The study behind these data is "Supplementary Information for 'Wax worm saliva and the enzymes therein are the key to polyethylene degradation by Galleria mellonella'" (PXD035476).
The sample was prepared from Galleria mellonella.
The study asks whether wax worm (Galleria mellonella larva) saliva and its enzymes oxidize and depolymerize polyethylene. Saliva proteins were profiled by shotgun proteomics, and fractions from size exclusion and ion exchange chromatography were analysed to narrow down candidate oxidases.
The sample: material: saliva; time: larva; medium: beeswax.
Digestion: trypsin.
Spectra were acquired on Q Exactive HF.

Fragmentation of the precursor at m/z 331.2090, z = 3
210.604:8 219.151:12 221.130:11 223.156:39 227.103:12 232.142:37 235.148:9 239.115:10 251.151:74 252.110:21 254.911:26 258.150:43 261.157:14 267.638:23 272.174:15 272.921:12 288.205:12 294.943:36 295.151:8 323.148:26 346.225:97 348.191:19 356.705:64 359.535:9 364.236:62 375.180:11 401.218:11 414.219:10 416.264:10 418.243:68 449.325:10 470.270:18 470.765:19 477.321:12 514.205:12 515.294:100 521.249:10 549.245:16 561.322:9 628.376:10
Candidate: HLLLPK(cm)GR
Est. probability: 0.75
Peaks accounted for:
210.604 8 unassigned
219.151 12 unassigned
221.130 11 unassigned
223.156 39 a_2
227.103 12 unassigned
232.142 37 y_2
235.148 9 unassigned
239.115 10 unassigned
251.151 74 b_2
252.110 21 unassigned
254.911 26 unassigned
258.150 43 y_4++
261.157 14 unassigned
267.638 23 unassigned
272.174 15 unassigned
272.921 12 unassigned
288.205 12 unassigned
294.943 36 unassigned
295.151 8 unassigned
323.148 26 unassigned
346.225 97 b_3-H2O
348.191 19 unassigned
356.705 64 unassigned
359.535 9 unassigned
364.236 62 b_3
375.180 11 unassigned
401.218 11 y_3-NH3
414.219 10 unassigned
416.264 10 unassigned
418.243 68 y_3
449.325 10 a_4
470.270 18 unassigned
470.765 19 unassigned
477.321 12 b_4
514.205 12 unassigned
515.294 100 y_4
521.249 10 unassigned
549.245 16 unassigned
561.322 9 unassigned
628.376 10 y_5